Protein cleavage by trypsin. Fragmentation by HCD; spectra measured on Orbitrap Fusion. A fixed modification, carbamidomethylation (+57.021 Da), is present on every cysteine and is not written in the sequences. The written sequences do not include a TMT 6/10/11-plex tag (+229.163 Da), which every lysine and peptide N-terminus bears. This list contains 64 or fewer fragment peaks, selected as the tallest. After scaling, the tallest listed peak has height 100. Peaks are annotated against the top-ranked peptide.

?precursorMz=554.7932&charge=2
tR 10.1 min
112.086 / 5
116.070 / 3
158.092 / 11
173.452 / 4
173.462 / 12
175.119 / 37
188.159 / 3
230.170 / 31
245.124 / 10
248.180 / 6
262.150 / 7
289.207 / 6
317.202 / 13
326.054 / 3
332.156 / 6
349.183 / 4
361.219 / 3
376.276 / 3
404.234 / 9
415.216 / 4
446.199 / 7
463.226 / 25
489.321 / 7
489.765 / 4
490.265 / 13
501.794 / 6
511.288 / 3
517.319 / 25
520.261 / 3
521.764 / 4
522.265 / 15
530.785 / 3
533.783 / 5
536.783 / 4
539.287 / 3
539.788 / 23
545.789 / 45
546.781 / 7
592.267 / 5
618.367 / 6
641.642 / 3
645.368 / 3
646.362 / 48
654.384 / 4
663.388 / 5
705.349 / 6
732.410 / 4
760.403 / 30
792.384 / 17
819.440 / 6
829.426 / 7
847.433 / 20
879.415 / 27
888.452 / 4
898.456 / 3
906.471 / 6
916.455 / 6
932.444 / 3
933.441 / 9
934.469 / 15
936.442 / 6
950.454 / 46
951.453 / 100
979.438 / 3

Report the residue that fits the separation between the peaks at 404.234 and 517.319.
That is a gap of 113.085, so it matches leucine or isoleucine (L/I) (residue mass 113.084).

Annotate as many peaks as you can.
y1 +R 175.119, y2 +S 262.150, y3 +S 349.183, y4 +N 463.226, y5 +E 592.267, y6 +L 705.349, y7 +S 792.384, b1 +S 317.202, b2 +S 404.234, b3 +L 517.319, b4 +E 646.362, b5 +N 760.403, b6 +S 847.433, b7 +S 934.469, y1-NH3 158.092, y2-NH3 245.124, y3-NH3 332.156, y4-NH3 446.199, b6-H2O 829.426, b7-H2O 916.455, a1 289.207, a3 489.321, a4 618.367, a5 732.410, a6 819.440, a7 906.471, precursor-H2O^2 545.789, R-NH3 immonium 112.086, cleaved tag 230.170

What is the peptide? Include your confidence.
SSLENSSR
Confidence: 99%